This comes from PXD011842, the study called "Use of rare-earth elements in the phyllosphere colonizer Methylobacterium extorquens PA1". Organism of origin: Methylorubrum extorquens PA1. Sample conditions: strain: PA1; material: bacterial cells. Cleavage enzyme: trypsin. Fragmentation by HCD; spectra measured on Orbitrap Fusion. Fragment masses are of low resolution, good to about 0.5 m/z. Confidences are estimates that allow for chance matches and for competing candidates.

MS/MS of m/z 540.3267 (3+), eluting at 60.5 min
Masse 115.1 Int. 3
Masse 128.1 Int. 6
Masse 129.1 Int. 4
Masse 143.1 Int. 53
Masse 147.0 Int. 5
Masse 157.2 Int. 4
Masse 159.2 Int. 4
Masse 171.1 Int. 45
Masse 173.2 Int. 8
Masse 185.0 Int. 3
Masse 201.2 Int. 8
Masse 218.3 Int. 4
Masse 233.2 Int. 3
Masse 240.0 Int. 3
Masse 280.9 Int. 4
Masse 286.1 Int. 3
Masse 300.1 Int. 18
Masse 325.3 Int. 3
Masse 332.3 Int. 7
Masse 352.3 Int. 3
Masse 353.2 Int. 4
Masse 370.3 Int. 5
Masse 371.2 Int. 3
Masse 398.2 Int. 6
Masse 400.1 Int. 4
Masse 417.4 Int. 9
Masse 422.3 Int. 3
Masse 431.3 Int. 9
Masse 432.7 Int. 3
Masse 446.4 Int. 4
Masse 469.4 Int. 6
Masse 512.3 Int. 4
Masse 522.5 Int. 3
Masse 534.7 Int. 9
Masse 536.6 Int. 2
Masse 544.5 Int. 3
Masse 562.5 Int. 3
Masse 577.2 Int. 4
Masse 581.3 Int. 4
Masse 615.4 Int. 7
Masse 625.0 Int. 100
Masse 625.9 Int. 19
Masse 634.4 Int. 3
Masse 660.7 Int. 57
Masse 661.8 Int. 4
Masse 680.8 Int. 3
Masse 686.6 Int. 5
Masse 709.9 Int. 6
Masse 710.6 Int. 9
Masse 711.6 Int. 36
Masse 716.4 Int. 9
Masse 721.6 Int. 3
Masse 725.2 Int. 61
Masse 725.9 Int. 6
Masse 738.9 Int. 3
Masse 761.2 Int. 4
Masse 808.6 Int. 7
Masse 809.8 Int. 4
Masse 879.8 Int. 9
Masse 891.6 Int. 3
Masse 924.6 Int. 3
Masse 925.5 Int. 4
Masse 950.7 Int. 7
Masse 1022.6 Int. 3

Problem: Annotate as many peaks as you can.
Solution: 218.3 = y2 +AK; 332.3 = y4 +GG; 431.3 = y5 +V; 544.5 = y6 +I; 615.4 = y7 +A; 924.6 = y10 +PVI; 625.0 = y13++ +PAR; 417.4 = y13+++; 660.7 = y14++ +A; 725.2 = y15++ +E; 171.1 = b2 +GL; 300.1 = b3 +E; 891.6 = b9; 446.4 = b9++; 201.2 = y2-NH3; 353.2 = b4-H2O; 143.1 = a2; 716.4 = y15-NH3++ or y15-H2O++; 534.7 = prec-H2O+++

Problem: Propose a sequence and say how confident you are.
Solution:
1) GLEAPARPVIAIVGGAK [0.99]